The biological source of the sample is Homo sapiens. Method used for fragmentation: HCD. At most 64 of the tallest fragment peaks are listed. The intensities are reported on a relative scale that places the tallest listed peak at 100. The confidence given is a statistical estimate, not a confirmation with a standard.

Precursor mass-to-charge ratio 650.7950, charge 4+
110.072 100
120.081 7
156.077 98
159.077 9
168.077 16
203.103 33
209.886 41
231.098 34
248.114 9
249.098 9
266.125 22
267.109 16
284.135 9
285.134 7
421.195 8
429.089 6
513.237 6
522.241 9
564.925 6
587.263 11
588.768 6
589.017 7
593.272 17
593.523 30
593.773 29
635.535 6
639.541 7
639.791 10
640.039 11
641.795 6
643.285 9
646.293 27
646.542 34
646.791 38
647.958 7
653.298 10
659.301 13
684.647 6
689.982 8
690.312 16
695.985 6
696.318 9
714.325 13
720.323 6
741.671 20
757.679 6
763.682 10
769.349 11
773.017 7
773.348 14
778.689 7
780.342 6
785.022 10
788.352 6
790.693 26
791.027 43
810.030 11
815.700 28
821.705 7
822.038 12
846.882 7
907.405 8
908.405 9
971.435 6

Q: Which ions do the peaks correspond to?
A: 156.077 = y1, 284.135 = y2, 421.195 = y3, 522.241 = y4, 659.301 = y5, 513.237 = y8^2, 714.325 = y11^2, 846.882 = y13^2, 564.925 = y13^3, 653.298 = y15^3, 695.985 = y16^3, 741.671 = y17^3, 790.693 = y18^3, 593.272 = y18^4, 231.098 = b2, 643.285 = b5, 780.342 = b6, 908.405 = b7, 587.263 = b9^2, 788.352 = b12^2, 907.405 = b14^2, 971.435 = b15^2, 647.958 = b15^3, 773.017 = b18^3, 815.700 = b19^3, 266.125 = y2-H2O, 267.109 = y2-NH3, 769.349 = y6-H2O, 646.791 = b10-H2O^2, 203.103 = a2, 646.293 = p-H2O^4, 646.542 = p-NH3^4, 285.134 = internal FH, 110.072 = imm. H, 120.081 = imm. F, 593.523 = y18^4 iso1, 593.773 = y18^4 iso2, 696.318 = y16^3 iso1, 773.348 = b18^3 iso1, 791.027 = y18^3 iso1

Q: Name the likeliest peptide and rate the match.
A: TEFHQHQHQHQHTHQHTHQH (0.99)